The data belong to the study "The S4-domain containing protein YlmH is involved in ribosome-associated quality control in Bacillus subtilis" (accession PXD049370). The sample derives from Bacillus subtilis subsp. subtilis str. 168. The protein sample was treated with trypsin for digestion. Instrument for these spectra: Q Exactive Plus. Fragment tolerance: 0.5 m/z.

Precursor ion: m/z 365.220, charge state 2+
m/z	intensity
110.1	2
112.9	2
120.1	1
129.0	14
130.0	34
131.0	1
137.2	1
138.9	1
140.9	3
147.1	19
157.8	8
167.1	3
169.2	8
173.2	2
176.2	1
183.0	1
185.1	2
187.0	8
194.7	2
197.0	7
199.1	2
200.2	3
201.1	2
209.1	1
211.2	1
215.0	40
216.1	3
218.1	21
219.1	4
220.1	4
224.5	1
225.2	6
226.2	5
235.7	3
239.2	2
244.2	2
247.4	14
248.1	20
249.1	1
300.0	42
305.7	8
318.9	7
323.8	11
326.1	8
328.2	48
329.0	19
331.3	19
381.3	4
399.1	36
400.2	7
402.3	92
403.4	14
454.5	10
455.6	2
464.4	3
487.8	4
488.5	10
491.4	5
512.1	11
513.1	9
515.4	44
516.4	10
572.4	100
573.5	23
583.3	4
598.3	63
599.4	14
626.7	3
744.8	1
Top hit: [+26.0157]-MGIALAK, 0.85
Mods: an acetaldehyde adduct on the N-terminus | Theoretical neutral mass: 728.4255 Da | Backbone bonds with an ion: 6 of 6 | Measured neutral mass: 728.425 Da | Order not shown by the fragments: none
Assignments:
147.1 → y1
218.1 → y2
331.3 → y3
402.3 → y4
515.4 → y5
572.4 → y6
215.0 → b2
328.2 → b3
399.1 → b4
583.3 → b6
200.2 → y2-H2O
197.0 → b2-H2O
381.3 → b4-H2O
130.0 → a1
187.0 → a2
400.2 → b4 13C
403.4 → y4 13C
516.4 → y5 13C
573.5 → y6 13C